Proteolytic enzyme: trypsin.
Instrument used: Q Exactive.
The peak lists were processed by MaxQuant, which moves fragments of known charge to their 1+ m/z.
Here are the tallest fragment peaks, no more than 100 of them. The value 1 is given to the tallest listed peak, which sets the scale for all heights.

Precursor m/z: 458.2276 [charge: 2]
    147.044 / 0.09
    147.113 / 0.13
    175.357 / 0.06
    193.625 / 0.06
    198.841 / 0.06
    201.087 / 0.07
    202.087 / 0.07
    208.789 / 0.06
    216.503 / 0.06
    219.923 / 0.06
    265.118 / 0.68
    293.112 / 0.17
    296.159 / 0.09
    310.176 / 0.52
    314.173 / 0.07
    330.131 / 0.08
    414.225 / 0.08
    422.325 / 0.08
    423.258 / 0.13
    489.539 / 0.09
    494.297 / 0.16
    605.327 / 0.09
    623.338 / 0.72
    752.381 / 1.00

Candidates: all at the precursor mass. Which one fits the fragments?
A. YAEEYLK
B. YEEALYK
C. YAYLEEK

B
Matched b and y ion counts: 3 for A, 7 for B and 2 for C.

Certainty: firm, 99%
Annotation:
y1	147.11
y2	310.18
y3	423.26
y4	494.30
y5	623.34
y6	752.38
b2	293.11
y5-H2O	605.33
a2	265.12
internal EA	201.09
internal EAL-H2O	296.16
internal EAL	314.17
internal EEA	330.13